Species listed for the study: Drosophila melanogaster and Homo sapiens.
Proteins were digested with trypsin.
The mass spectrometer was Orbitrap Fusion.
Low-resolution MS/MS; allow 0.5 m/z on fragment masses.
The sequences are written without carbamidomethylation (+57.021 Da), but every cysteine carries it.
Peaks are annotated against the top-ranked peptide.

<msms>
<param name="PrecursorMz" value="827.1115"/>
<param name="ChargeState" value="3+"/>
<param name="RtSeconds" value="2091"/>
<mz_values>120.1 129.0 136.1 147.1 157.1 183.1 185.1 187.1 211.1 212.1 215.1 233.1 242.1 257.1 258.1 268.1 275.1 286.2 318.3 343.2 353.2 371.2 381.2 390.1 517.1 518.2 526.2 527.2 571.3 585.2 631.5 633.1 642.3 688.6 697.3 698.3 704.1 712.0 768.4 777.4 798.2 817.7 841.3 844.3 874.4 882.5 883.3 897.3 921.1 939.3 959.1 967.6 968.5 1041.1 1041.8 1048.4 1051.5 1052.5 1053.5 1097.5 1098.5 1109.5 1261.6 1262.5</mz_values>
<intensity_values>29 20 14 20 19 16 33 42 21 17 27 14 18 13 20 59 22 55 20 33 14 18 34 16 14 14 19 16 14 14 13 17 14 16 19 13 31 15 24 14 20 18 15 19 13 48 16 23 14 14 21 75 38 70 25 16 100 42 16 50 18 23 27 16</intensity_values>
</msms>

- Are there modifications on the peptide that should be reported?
  No, none to report.

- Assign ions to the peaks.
    120.1 Imm-F
  129.0 y_1-H2O
  147.1 y_1
  157.1 a_2
  185.1 b_2
  257.1 y_2-H2O
  258.1 a_3 or y_2-NH3
  268.1 b_3-H2O
  275.1 y_2
  286.2 b_3
  371.2 y_3-NH3 or a_4
  381.2 b_4-H2O
  526.2 y_9++
  585.2 b_6-H2O
  631.5 y_11++
  704.1 y_6
  768.4 y_13++
  841.3 y_7
  882.5 y_15++
  939.3 y_16++
  967.6 y_17++
  1041.1 y_18++
  1051.5 y_9
  1052.5 y_9 iso1
  1097.5 y_19++
  1261.6 y_11
  1262.5 y_11 iso1

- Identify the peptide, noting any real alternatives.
  LATLFGLLDCNPLPLHANMIQK, confident

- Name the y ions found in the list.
  y1, y2, y6, y7, y9, y11, y13, y15, y16, y17, y18 and y19.

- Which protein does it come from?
  ATP-dependent RNA helicase (cg9143, Q6NQY9, Drosophila melanogaster), residues 561 to 582.

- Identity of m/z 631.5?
  The ion at m/z 631.5 is y_11++, corresponding to the last 11 residues (PLPLHANMIQK), charge 2+.

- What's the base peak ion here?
  You are looking at y_9 at m/z 1051.5, which corresponds to the last 9 residues (PLHANMIQK), charge 1+.